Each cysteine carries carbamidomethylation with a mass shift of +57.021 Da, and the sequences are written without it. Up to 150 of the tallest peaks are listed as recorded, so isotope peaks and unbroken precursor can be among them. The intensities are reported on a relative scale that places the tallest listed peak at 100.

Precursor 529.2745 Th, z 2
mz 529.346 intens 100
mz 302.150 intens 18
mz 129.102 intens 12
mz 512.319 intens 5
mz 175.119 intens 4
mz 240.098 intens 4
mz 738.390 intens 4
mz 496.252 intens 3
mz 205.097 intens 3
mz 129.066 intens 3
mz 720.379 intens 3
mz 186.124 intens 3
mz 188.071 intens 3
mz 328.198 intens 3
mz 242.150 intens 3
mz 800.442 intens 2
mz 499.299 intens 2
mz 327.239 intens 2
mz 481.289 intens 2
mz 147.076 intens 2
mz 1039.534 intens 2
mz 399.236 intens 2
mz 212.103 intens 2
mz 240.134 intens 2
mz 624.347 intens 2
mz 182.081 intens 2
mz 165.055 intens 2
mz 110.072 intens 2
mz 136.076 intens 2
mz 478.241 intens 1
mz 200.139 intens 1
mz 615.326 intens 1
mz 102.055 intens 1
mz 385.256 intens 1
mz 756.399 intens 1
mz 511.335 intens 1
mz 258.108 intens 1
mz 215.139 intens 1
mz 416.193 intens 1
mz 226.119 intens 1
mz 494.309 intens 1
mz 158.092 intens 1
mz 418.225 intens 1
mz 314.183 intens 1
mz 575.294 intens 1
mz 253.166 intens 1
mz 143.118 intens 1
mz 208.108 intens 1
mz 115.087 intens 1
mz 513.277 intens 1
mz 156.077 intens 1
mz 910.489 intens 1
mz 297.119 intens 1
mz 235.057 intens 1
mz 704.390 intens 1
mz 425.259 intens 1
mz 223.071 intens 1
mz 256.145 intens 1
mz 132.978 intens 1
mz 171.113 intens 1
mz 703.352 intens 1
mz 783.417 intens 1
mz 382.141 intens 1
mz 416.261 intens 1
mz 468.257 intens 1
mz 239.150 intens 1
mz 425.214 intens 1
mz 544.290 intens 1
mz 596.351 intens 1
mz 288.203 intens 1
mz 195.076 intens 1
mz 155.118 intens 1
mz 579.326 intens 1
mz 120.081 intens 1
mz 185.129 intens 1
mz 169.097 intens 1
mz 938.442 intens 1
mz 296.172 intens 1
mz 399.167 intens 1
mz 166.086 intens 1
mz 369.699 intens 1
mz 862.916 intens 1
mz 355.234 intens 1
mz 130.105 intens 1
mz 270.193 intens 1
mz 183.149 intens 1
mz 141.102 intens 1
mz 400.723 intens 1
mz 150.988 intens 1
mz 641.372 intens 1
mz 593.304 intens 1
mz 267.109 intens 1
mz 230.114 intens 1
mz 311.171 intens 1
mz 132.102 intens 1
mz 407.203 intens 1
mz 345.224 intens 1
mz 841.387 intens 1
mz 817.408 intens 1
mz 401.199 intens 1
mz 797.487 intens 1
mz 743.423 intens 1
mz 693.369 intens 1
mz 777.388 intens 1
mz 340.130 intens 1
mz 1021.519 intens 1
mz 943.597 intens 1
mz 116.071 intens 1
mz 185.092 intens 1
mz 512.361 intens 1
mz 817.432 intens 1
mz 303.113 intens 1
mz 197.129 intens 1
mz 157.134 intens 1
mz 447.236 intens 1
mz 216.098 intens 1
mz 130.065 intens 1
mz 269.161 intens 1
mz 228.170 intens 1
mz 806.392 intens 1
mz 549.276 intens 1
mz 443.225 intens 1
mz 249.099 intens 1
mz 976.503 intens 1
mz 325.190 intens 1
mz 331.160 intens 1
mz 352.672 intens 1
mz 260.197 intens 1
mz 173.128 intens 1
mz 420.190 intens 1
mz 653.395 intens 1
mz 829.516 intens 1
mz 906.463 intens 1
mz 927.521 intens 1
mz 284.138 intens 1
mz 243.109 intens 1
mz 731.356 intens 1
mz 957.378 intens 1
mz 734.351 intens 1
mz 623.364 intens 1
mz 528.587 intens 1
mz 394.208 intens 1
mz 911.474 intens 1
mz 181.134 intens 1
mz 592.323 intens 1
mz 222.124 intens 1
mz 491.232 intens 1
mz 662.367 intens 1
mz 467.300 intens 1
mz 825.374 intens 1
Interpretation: EQGKAKNPW 0.99
Elemental formula: C47H72N14O14 | Monoisotopic mass: 1056.5352 Da | Precursor mass error: -0.8 ppm | Protein: Probable citrate synthase, mitochondrial (cts-1, P34575) | Location: 392-400 | Residues whose order the peaks leave open: E1-Q2
Fragment matches: [(102.06, "a1"), (205.10, "y1"), (230.11, "a2"), (240.10, "b2-H2O"), (258.11, "b2"), (284.14, "y2-H2O"), (297.12, "b3-H2O"), (302.15, "y2"), (314.18, "internal QGK"), (369.70, "b7-H2O^2"), (385.26, "internal GKAK"), (399.17, "y3-NH3"), (400.72, "y7^2"), (416.19, "y3"), (418.23, "b8-H2O^2"), (425.21, "b4-H2O"), (443.23, "b4"), (496.25, "b5-H2O"), (544.29, "y4"), (615.33, "y5"), (624.35, "b6-H2O"), (738.39, "b7-H2O"), (743.42, "y6"), (756.40, "b7"), (783.42, "y7-NH3"), (800.44, "y7"), (911.47, "y8-NH3")]

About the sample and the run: Species of origin: Caenorhabditis elegans. Digestion of the proteins employed chymotrypsin.